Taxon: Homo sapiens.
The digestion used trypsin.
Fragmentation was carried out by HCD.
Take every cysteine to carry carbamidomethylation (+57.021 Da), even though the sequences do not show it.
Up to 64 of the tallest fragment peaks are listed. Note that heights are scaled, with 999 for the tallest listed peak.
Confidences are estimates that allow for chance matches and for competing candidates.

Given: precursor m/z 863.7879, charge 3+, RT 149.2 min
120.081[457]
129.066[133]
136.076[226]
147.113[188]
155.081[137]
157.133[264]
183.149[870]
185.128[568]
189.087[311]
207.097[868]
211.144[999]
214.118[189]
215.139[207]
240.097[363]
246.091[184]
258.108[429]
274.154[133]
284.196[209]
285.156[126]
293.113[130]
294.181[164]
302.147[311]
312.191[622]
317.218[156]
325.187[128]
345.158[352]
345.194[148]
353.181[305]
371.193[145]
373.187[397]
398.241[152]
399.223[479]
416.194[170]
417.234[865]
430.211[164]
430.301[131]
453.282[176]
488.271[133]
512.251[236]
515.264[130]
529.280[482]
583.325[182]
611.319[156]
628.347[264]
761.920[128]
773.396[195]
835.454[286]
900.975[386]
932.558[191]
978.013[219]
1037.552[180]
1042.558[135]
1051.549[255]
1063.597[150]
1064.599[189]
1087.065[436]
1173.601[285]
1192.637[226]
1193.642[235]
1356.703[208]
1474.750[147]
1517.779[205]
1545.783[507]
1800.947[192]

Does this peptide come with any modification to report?
No, none to report.

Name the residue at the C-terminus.
Serine, written S.

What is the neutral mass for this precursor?
Neutral mass: 2588.342 Da; formula: (m/z − 1.00728) × 3.

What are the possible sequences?
  LAVNMVPFPRLHFFMPGFAPLTS: secure

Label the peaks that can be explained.
y2 +TS 207.097, y4 +PL 417.234, y5 +A 488.271, b2 +LA 185.128, b3 +V 284.196, b4 +N 398.241, b5 +M 529.280, b6 +V 628.347, b13++ 761.920, b14++ +F 835.454, b15 +M 1800.947, b15++ 900.975, b17++ +PG 978.013, b18++ +F 1051.549, b19++ +A 1087.065, y2-H2O 189.087, y4-H2O 399.223, b5-NH3 512.251, b6-NH3 611.319, a2 157.133, int PG 155.081, int PL-CO 183.149, int PL 211.144, int VN 214.118, int LT 215.139, int NM 246.091, int AVN 285.156, int PLT-H2O 294.181, int PLT 312.191, int VNM 345.158, int PGFA 373.187, int AVNM 416.194, int PGFAPL 583.325, imm(F) 120.081

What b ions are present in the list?
b2, b3, b4, b5, b6, b13, b14, b15, b17, b18 and b19.

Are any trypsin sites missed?
1 left uncut: after R10.

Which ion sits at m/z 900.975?
For m/z 900.975, the assignment is b15++: the first 15 residues (LAVNMVPFPRLHFFM), charge 2+.

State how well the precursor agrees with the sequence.
The calculated m/z comes out at 863.7885, for an error of -0.7 ppm.